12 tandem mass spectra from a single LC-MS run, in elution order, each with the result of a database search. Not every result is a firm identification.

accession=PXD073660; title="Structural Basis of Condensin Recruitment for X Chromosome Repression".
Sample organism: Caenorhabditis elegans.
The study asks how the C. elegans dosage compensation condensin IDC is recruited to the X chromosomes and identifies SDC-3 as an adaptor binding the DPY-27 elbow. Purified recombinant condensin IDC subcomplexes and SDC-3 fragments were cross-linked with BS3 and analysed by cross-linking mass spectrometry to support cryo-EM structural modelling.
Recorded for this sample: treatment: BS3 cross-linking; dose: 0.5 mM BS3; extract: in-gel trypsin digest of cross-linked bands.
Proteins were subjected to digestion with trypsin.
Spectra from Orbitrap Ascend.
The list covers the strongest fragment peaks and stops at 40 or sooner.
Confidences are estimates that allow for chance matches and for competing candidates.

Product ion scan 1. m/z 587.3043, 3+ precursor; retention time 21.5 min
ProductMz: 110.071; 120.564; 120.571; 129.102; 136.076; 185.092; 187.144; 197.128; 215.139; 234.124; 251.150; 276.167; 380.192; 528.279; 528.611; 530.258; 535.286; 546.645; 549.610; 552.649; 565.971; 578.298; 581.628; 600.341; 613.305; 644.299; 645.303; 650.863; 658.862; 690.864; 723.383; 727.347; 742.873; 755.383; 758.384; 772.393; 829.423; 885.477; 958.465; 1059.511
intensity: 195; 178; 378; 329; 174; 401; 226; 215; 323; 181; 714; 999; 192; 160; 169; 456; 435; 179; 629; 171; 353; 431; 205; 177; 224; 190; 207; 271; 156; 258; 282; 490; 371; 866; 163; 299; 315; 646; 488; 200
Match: LHESITKLK[+57.0215]DM[+15.9949]DTR, very low, 15%; alternatively LHESITK[+57.0215]LKDM[+15.9949]DTR, very low, 10%; alternatively LHESITKLKD[+57.0215]M[+15.9949]DTR, very low, 5%; alternatively LHESITKLKDM[+15.9949]D[+57.0215]TR, very low, 5%
The site of the modification is ambiguous.
Neutral mass: 1758.891 Da
Explained peaks, assuming the first:
276.167,y_2
690.864,y_11++
755.383,y_12++
549.610,y_13+++
251.150,b_2
380.192,b_3
742.873,b_12++
658.862,y_11-CH4SO++
723.383,y_12-CH4SO++
565.971,parent-CH4SO+++
581.628,parent-NH3+++
110.071,H immonium

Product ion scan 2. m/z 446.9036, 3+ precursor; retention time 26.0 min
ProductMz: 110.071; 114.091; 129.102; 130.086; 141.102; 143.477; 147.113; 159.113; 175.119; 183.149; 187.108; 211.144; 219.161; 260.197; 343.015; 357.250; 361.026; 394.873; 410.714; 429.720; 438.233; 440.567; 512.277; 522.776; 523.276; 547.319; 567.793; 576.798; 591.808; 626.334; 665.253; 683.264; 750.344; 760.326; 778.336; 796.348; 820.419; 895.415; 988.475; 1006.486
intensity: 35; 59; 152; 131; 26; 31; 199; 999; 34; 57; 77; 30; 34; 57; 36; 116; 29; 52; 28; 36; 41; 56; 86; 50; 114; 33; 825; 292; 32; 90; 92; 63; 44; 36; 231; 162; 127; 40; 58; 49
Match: SVEEH[+57.0215]ETLPLK, low, 40%; alternatively SVEEHE[+57.0215]TLPLK, very low, 15%; alternatively SVEE[+57.0215]HETLPLK, very low, 15%
The site of the modification is ambiguous.
Neutral mass: 1337.689 Da
Explained peaks, assuming the first:
147.113,y_1
260.197,y_2
357.250,y_3
512.277,y_8++
576.798,y_9++
626.334,y_10++
187.108,b_2
129.102,y_1-H2O
130.086,y_1-NH3
567.793,y_9-H2O++
159.113,a_2
183.149,int. LP-CO
211.144,int. LP
110.071,H immonium

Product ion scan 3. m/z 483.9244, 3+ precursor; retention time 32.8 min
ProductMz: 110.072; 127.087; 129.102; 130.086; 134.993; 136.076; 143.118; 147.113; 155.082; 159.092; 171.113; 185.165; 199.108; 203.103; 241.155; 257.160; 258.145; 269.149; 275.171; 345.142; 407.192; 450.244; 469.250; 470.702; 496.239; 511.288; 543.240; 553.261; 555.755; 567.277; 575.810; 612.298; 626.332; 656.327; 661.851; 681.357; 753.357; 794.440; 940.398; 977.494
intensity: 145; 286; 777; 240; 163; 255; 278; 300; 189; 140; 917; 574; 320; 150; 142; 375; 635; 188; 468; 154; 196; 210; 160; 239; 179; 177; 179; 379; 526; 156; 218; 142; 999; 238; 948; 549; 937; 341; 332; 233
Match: [+26.0157]-TATENLIKYDQK, fairly high, 85%
Theoretical neutral mass: 1448.7511 Da
Mass error: +0.2 ppm
Protein match: Chromosome condensation protein dpy-27 (dpy-27, P48996)
Neutral mass: 1448.751 Da
Explained peaks:
147.113,y_1
275.171,y_2
553.261,y_4
681.357,y_5
794.440,y_6
511.288,y_8++
575.810,y_9++
626.332,y_10++
661.851,y_11++
199.108,b_2
543.240,b_5
656.327,b_6
129.102,y_1-H2O
130.086,y_1-NH3
257.160,y_2-H2O
258.145,y_2-NH3
171.113,a_2
345.142,int. TEN
407.192,int. KYD
136.076,Y immonium

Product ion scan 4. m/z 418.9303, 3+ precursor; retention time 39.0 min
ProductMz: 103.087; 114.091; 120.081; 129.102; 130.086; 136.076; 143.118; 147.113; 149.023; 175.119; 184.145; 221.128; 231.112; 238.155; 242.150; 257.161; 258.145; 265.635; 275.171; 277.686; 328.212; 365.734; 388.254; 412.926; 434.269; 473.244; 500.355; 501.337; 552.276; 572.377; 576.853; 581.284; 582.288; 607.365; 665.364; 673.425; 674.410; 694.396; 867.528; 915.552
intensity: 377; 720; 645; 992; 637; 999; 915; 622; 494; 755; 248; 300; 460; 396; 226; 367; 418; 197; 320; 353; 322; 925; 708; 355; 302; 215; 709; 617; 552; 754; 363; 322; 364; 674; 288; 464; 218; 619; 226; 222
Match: K[+28.0313]EPKTAALLQK, low, 50%; alternatively KEPK[+28.0313]TAALLQK, very low, 30%
The site of the modification is ambiguous.
Neutral mass: 1253.769 Da
Explained peaks, assuming the first:
147.113,y_1
275.171,y_2
388.254,y_3
501.337,y_4
572.377,y_5
867.528,b_8
434.269,b_8++
129.102,y_1-H2O
130.086,y_1-NH3
257.161,y_2-H2O
258.145,y_2-NH3
412.926,parent-H2O+++

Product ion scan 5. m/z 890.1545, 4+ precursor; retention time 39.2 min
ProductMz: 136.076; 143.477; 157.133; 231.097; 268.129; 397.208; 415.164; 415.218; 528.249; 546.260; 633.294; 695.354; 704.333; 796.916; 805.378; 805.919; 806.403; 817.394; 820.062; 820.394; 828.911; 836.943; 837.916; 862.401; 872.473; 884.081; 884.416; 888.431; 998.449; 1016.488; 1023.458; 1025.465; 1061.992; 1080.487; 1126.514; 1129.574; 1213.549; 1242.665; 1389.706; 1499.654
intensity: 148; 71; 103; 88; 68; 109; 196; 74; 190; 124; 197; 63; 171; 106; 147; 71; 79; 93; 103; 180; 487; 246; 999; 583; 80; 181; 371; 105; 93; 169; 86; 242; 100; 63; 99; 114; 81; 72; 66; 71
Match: ALTEMPDYQAADERPNNQPTTSTYGTANTENR picked at isotope +1, very low, 15%; alternatively ALTEMPDYQAADERPN[+0.9840]NQPTTSTYGTANTENR, very low, 10%; alternatively ALTEMPDYQAADERPNN[+0.9840]QPTTSTYGTANTENR, very low, 10%
Neutral mass: 3556.589 Da (M+1 peak)
Explained peaks, assuming the first:
633.294,y_5
704.333,y_6
805.378,y_7
862.401,y_8
1025.465,y_9
1126.514,y_10
1213.549,y_11
415.218,b_4
546.260,b_5
397.208,b_4-H2O
528.249,b_5-H2O
157.133,a_2
136.076,Y immonium

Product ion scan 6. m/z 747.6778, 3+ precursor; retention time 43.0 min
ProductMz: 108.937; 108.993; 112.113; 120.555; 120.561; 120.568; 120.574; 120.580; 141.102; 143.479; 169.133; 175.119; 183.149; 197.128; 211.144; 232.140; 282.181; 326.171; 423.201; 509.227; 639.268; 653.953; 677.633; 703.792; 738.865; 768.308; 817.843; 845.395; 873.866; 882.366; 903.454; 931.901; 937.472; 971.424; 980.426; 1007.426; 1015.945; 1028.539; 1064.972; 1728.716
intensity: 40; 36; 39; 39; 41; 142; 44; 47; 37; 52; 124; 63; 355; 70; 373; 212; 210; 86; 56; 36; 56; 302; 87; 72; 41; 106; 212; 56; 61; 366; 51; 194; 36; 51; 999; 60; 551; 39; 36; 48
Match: [+26.0157]-LAAPVEVEEMEGDNNRNDGR, fairly high, 85%
Theoretical neutral mass: 2240.0128 Da
Mass error: -0.5 ppm
Protein match: Condensin complex subunit dpy-26 (dpy-26, G5EGE9)
Neutral mass: 2240.012 Da
Explained peaks:
175.119,y_1
232.140,y_2
845.395,y_7
423.201,y_7++
509.227,y_9++
639.268,y_11++
703.792,y_12++
768.308,y_13++
817.843,y_14++
882.366,y_15++
931.901,y_16++
980.426,y_17++
653.953,y_17+++
1015.945,y_18++
677.633,y_18+++
211.144,b_2
282.181,b_3
971.424,y_17-H2O++
1007.426,y_18-NH3++
112.113,a_1
183.149,a_2
169.133,int. PV-CO
197.128,int. PV
326.171,int. PVE

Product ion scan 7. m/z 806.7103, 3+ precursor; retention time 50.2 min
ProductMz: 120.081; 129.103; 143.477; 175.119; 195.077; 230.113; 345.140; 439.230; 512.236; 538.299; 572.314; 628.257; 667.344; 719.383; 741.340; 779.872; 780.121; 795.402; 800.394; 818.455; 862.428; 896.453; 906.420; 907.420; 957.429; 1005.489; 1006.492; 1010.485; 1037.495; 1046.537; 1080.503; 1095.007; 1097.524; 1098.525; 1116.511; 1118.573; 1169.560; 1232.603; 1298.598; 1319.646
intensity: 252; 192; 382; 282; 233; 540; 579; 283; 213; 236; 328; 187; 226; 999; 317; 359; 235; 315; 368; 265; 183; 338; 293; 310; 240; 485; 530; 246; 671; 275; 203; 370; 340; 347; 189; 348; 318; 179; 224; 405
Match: TQDPDAIEGTASDANNVVSNLMR, low, 40%
Neutral mass: 2417.109 Da
Explained peaks:
175.119,y_1
719.383,y_6
818.455,y_7
1046.537,y_9
1232.603,y_11
1319.646,y_12
1037.495,y_20++
1095.007,y_21++
230.113,b_2
345.140,b_3
628.257,b_6
741.340,b_7

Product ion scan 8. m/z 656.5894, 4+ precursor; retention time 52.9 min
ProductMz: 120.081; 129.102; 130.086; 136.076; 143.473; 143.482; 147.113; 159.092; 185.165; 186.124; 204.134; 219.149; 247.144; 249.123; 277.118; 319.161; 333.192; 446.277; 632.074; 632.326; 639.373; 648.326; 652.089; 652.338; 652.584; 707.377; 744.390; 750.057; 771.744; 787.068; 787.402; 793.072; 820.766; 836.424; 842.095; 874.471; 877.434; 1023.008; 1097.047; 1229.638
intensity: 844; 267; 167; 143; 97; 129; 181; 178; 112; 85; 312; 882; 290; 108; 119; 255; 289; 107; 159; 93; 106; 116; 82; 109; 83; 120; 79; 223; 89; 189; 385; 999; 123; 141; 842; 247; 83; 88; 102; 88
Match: VFEENEKPVHK[+57.0215]FFM[+15.9949]TQIIWK, very low, 20%; alternatively VFEENEKPVH[+57.0215]KFFM[+15.9949]TQIIWK, very low, 20%
The site of the modification is ambiguous.
Neutral mass: 2622.328 Da
Explained peaks, assuming the first:
147.113,y_1
333.192,y_2
446.277,y_3
1229.638,y_9
874.471,y_13++
750.057,y_17+++
793.072,y_18+++
842.095,y_19+++
247.144,b_2
129.102,y_1-H2O
130.086,y_1-NH3
219.149,a_2
652.089,parent-H2O++++
652.338,parent-NH3++++
249.123,int. FE-CO
277.118,int. FE
120.081,F immonium
159.092,W immonium
652.584,parent-NH3++++ 13C

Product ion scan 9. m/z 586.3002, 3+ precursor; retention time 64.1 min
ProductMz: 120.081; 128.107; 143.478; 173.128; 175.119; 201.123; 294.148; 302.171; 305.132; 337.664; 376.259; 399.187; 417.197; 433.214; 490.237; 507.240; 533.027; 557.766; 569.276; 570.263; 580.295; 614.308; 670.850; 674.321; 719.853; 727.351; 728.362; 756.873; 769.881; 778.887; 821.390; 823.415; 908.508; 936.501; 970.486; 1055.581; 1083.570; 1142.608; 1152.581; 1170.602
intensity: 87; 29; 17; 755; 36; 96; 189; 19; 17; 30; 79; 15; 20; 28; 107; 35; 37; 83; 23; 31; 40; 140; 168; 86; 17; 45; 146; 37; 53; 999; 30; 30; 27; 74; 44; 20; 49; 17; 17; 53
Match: unidentified
Neutral mass: 1755.879 Da

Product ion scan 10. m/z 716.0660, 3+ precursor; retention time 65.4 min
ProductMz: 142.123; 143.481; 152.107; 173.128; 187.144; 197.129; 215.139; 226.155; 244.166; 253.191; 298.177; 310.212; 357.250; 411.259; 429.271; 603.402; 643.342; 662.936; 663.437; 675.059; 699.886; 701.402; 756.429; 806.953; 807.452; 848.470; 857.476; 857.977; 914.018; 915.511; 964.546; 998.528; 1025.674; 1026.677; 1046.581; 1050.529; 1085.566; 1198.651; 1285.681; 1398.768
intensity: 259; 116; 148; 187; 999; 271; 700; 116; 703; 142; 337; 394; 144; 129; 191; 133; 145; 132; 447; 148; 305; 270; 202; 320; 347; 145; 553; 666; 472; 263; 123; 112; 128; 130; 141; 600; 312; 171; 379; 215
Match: unidentified
Neutral mass: 2145.176 Da

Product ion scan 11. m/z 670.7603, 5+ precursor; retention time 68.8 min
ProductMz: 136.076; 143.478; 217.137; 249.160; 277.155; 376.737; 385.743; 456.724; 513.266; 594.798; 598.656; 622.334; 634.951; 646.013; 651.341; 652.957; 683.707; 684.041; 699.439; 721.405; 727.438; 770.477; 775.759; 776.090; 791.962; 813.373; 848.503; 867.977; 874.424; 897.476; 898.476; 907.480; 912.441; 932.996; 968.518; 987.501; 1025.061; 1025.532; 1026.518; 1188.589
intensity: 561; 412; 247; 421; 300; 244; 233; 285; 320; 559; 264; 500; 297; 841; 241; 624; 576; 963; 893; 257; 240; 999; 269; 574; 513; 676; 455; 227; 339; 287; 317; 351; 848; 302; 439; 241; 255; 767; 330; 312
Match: DRPSVEEVIYLLAATELVHVDSDKNK[+57.0215]VPR, very low, 10%; alternatively DRPSVEEVIYLLAATELVHVDSDK[+57.0215]NKVPR, very low, 10%; alternatively DRPSVEEVIYLLAATELVH[+57.0215]VDSDKNKVPR, very low, 10%
The site of the modification is ambiguous.
Neutral mass: 3348.765 Da
Explained peaks, assuming the first:
897.476,y_15++
598.656,y_15+++
932.996,y_16++
622.334,y_16+++
968.518,y_17++
646.013,y_17+++
1025.061,y_18++
683.707,y_18+++
721.405,y_19+++
775.759,y_20+++
813.373,b_7
912.441,b_8
456.724,b_8++
1025.532,b_9
513.266,b_9++
1188.589,b_10
594.798,b_10++
651.341,b_11++
249.160,int. IY-CO
277.155,int. IY
136.076,Y immonium
684.041,y_18+++ 13C
776.090,y_20+++ 13C

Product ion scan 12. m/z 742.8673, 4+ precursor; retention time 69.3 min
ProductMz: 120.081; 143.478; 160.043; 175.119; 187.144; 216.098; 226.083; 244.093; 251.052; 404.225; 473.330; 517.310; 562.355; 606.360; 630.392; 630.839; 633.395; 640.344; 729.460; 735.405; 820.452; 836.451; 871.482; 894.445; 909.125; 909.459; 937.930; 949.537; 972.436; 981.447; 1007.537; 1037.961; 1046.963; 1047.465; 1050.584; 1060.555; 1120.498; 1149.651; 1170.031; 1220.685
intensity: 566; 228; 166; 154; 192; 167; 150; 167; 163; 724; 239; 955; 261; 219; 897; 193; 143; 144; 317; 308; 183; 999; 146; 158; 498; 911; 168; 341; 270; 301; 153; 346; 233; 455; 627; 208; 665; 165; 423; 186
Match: NESGEDHSVDVELVH[+57.0215]AVSMFVILTQR, very low, 15%; alternatively NESGEDHSVD[+57.0215]VELVHAVSMFVILTQR, very low, 10%; alternatively NESGEDHSVDVE[+57.0215]LVHAVSMFVILTQR, very low, 5%
The site of the modification is ambiguous.
Neutral mass: 2967.440 Da
Explained peaks, assuming the first:
175.119,y_1
404.225,y_3
517.310,y_4
630.392,y_5
729.460,y_6
1007.537,y_17++
909.125,y_24+++
244.093,b_2
937.930,b_17++
981.447,b_18++
1046.963,b_19++
1120.498,b_20++
1170.031,b_21++
226.083,b_2-H2O
972.436,b_18-H2O++
1037.961,b_19-H2O++
216.098,a_2
120.081,F immonium
909.459,y_24+++ 13C
1047.465,b_19++ 13C